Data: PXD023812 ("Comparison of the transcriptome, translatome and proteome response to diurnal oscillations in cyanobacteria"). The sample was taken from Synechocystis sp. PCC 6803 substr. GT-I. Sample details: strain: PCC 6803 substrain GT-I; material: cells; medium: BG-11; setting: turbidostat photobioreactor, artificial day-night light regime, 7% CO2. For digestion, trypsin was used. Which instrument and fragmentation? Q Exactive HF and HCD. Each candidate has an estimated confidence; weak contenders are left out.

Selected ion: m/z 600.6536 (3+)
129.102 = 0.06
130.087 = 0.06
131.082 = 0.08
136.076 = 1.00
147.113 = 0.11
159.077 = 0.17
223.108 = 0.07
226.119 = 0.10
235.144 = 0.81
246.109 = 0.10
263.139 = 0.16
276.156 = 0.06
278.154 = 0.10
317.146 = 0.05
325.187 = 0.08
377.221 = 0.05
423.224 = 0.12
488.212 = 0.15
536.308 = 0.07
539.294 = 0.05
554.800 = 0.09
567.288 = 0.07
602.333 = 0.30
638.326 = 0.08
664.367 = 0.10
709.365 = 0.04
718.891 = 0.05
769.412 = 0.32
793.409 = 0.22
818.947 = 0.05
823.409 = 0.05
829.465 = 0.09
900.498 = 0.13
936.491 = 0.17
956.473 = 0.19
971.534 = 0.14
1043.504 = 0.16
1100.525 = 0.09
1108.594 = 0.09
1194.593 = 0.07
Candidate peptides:
#1 YVTTNLHAAGGIPQVMK, probability 99%
Modifications: none | Molecular formula: C80H130N22O23S | Monoisotopic mass: 1798.9400 Da | Precursor error: -0.6 ppm | Cleavages seen: 11 of 16 | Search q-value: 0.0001 | Source protein: Dihydroxy-acid dehydratase (ilvD, P74689) | Residues: 313-329 | Organism: Synechocystis sp. | Measured neutral mass: 1798.939 Da | Order not fixed by the main ion series: T4-L6, G10-I12, P13-Q14
Assigned peaks: 136.076: immonium Y | 235.144: a2 | 769.412: y15++ | 602.333: y5 | 263.139: b2 | 971.534: y10 | 900.498: y9 | 147.113: y1 | 278.154: y2 | 226.119: int PQ | 1108.594: y11 | 554.800: y11++ | 829.465: y8 | 325.187: int PQV | 130.087: y1-NH3 | 129.102: y1-H2O | 317.146: int TTN | 818.947: y16++ | 718.891: y14++ | 377.221: y3
Another precursor seems to contribute: TGSYEQIFEK (2+), giving 159.077: b2 | 246.109: b3 | 276.156: y2 | 423.224: y3 | 536.308: y4 | 664.367: y5 | 793.409: y6 | 956.473: y7 | 1043.504: y8 | 1100.525: y9